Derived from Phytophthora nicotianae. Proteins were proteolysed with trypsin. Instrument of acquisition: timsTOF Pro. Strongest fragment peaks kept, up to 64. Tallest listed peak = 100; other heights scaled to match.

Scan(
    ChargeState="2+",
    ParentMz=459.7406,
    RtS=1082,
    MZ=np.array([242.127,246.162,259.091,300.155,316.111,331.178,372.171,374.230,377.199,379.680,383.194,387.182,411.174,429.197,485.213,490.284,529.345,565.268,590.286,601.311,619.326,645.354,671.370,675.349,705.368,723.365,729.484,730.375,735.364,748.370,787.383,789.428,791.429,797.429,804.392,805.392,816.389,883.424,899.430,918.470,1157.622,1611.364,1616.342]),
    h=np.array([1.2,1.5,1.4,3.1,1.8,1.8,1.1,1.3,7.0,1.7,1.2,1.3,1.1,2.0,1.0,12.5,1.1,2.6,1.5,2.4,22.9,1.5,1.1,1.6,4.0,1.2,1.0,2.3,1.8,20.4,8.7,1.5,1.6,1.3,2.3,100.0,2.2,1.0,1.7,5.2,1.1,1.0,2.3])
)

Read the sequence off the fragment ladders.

With m/z 459.7406 and charge 2+, the precursor has a neutral mass of 917.467 Da.

For the y series, read from the C-terminus and start from water plus a proton (19.018):
y ion 377.199: +358.181 = an unassigned stretch
y ion 490.284: +113.085 = L/I
y ion 619.326: +129.042 = E
y ion 748.370: +129.044 = E
y ion 805.392: +57.022 = G
Remainder from the last y ion to MH+: 113.08 = L/I

b series | from N-terminus | start H+ (1.007):
b ion 300.155: +299.148 = a gap (could be L/I + W, in either order)
b ion 429.197: +129.042 = E

That gives LGEEL[gap 358.181]; these steps do not settle the rest. Mass does not tell L from I, so L stands for either.

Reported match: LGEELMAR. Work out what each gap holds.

The gap of 358.181 is MAR, calculated 358.179.
Calculated mass 917.464 Da; observed 917.467 Da.

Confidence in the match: confident, 99%
Ions assigned: 805.392 y7; 619.326 y5; 748.370 y6; 490.284 y4; 787.383 y7-H2O; 377.199 y3; 918.470 p; 300.155 b3; 601.311 y5-H2O; 429.197 b4